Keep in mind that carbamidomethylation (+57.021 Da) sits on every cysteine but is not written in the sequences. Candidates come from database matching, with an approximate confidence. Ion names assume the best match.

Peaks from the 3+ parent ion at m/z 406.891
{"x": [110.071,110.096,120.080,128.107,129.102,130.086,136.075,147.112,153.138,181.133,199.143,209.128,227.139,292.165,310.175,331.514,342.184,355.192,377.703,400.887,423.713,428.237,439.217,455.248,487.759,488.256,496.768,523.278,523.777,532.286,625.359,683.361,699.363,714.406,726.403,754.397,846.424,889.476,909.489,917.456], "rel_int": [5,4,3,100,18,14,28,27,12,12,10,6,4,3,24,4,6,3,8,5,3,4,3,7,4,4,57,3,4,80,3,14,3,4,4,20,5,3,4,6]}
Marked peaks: [(147.112, "y1"), (310.175, "y2"), (439.217, "y3"), (699.363, "y5"), (428.237, "y6²⁺"), (496.768, "y7²⁺"), (331.514, "y7³⁺"), (532.286, "y8²⁺"), (355.192, "y8³⁺"), (227.139, "b2"), (909.489, "b7"), (455.248, "b7²⁺"), (129.102, "y1-H2O"), (130.086, "y1-NH3"), (292.165, "y2-H2O"), (487.759, "y7-H2O²⁺"), (488.256, "y7-NH3²⁺"), (523.278, "y8-H2O²⁺"), (523.777, "y8-NH3²⁺"), (209.128, "b2-H2O"), (128.107, "a1"), (199.143, "a2"), (400.887, "prec-H2O³⁺"), (110.071, "immonium H"), (120.080, "immonium F"), (136.075, "immonium Y")]
Candidate: [Acetyl]-LAHRLFEYK
Probability correct: 99%
PTMs: acetylation on the N-terminus
Matched intensity: 81%
Backbone bonds with an ion: 7 of 8
Protein: Glutathione reductase, mitochondrial (GSR, P00390)
Position in protein: 393-401
Taxon: Homo sapiens
Observed mass: 1217.651 Da

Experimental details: Sample: Homo sapiens. Proteolysis was carried out with trypsin. Note that fragmentation was by HCD.